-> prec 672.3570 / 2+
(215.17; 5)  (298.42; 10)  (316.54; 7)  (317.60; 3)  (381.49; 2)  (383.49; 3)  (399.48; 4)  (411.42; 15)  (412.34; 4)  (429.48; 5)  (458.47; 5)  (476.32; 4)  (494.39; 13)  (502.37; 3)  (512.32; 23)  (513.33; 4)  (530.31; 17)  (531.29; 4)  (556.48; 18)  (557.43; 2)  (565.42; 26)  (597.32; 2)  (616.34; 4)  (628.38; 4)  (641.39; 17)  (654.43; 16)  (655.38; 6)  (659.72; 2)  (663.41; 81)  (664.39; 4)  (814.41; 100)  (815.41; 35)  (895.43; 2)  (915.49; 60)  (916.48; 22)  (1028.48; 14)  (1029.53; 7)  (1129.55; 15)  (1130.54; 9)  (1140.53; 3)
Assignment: TLTITPTPDAEGK (very strong, 99%)
Intensity explained: 82%; Bond coverage: 6 of 12; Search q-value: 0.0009; Protein: Putative zinc metalloprotease slr1821 (slr1821, P73714); Position in protein: 193-205; Protein's organism: Synechocystis sp.; Residues whose order the peaks leave open: T1-L2, P6-T7, P8-E11, G12-K13
Fragment ions:
(215.17; 5)(b2)  (298.42; 10)(?)  (316.54; 7)(?)  (317.60; 3)(?)  (381.49; 2)(?)  (383.49; 3)(?)  (399.48; 4)(?)  (411.42; 15)(b4-18)  (412.34; 4)(b4-18 M+1)  (429.48; 5)(b4)  (458.47; 5)(y9^2+)  (476.32; 4)(?)  (494.39; 13)(?)  (502.37; 3)(a5)  (512.32; 23)(b5-18)  (513.33; 4)(?)  (530.31; 17)(b5)  (531.29; 4)(b5 M+1)  (556.48; 18)(y11-18^2+)  (557.43; 2)(?)  (565.42; 26)(y11^2+)  (597.32; 2)(?)  (616.34; 4)(y6)  (628.38; 4)(?)  (641.39; 17)(?)  (654.43; 16)(?)  (655.38; 6)(?)  (659.72; 2)(?)  (663.41; 81)(prec-18^2+)  (664.39; 4)(?)  (814.41; 100)(y8)  (815.41; 35)(y8 M+1)  (895.43; 2)(?)  (915.49; 60)(y9)  (916.48; 22)(y9 M+1)  (1028.48; 14)(y10)  (1029.53; 7)(y10 M+1)  (1129.55; 15)(y11)  (1130.54; 9)(y11 M+1)  (1140.53; 3)(b11)

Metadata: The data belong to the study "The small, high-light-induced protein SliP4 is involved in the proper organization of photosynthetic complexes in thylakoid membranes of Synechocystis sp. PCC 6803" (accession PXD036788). The sample was prepared from Synechocystis sp. PCC 6803. Proteins were proteolysed with trypsin. Spectrometer: LTQ Orbitrap Velos. MS2 resolution: low (0.5 m/z tolerance).